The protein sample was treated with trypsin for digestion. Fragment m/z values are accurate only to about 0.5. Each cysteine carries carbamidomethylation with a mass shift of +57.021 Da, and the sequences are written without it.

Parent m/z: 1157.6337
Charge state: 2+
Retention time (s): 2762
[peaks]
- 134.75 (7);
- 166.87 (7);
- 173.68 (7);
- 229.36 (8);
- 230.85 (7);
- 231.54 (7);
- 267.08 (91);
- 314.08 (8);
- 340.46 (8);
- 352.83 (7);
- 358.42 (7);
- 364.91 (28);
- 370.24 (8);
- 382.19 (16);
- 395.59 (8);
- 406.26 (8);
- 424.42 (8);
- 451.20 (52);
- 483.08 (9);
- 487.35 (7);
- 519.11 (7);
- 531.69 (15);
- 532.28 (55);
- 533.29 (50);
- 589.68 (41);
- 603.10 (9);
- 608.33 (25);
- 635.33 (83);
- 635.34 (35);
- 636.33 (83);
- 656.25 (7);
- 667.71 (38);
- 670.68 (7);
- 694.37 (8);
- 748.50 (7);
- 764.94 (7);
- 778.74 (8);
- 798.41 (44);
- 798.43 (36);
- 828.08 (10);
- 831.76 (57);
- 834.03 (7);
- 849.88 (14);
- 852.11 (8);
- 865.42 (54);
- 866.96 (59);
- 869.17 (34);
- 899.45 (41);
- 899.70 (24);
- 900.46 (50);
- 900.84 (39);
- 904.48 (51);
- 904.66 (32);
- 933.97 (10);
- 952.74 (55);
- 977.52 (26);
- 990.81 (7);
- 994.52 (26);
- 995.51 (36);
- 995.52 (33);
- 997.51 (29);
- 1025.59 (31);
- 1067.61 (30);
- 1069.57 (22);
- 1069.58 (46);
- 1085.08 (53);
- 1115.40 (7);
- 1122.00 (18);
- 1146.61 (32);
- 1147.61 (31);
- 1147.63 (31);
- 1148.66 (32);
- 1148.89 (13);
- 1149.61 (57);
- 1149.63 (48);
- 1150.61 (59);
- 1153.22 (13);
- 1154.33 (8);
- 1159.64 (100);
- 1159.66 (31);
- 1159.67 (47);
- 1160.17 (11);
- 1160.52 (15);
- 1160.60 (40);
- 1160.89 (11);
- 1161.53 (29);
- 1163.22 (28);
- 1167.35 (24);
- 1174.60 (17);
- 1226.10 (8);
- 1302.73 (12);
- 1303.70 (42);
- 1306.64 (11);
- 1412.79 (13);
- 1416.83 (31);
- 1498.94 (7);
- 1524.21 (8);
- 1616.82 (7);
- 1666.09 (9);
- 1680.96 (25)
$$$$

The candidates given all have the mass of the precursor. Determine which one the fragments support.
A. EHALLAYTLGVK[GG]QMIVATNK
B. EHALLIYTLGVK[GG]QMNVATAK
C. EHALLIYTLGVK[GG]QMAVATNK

The peptide is EHALLAYTLGVK[GG]QMIVATNK (A). b and y ions matched in the spectrum: 12 for A, 4 for B and 6 for C.

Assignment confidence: 85%
Runners-up: EHALLAYTLGVKQMIVATNK[GG] [10%]
Peak identities (first sequence): [(267.08, "b2"), (635.33, "b6"), (1150.61, "b11-H2O"), (1149.61, "parent-NH3^2+"), (532.28, "y5"), (451.20, "b4"), (904.48, "y8"), (1069.58, "b10"), (798.41, "b7"), (899.45, "b8"), (1148.66, "parent-H2O^2+"), (1146.61, "y9"), (994.52, "b9-H2O"), (1302.73, "y11"), (1498.94, "y13-H2O")]